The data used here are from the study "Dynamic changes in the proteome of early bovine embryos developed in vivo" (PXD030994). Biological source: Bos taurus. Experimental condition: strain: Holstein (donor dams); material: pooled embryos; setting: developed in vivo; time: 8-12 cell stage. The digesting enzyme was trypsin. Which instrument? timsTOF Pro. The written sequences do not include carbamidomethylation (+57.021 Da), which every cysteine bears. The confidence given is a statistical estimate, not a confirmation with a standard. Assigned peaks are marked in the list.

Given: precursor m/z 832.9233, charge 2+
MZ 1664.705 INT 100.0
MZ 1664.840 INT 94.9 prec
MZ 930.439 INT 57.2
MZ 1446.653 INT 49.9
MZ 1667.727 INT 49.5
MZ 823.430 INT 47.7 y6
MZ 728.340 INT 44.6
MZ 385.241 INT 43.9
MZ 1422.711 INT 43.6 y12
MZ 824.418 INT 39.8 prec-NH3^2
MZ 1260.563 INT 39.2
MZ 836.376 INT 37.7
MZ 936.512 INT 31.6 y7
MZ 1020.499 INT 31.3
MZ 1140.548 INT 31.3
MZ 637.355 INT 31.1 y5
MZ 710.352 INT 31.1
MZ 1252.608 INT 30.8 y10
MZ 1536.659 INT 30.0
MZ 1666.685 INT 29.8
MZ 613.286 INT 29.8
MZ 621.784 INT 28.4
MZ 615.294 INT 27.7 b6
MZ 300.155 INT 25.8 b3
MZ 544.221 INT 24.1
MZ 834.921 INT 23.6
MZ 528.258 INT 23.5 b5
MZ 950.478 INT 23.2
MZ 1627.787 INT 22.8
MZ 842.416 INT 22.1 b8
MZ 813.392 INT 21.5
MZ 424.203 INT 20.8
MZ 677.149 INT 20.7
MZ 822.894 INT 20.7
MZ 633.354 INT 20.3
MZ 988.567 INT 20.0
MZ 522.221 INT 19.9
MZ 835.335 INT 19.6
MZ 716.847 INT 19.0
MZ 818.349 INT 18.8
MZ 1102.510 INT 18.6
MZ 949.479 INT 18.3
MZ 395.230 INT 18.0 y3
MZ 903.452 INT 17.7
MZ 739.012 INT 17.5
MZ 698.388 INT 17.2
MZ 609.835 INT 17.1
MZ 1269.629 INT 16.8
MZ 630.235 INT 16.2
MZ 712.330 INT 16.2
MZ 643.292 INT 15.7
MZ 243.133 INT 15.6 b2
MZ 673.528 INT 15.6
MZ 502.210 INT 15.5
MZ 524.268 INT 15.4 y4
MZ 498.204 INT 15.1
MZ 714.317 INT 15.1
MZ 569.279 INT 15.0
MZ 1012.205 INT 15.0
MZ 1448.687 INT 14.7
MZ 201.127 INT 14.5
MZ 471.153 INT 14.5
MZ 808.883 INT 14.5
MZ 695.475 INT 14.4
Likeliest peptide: IEGLDSNIWIEFTK
Reliability: 0.99
PTMs: none
Molecular formula: C77H117N17O24
Theoretical neutral mass: 1663.8457 Da
Error: -8.2 ppm
Matched intensity: 27%
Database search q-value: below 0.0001
Neutral mass: 1663.832 Da
Residues whose order the peaks leave open: I1-E2, F12-K14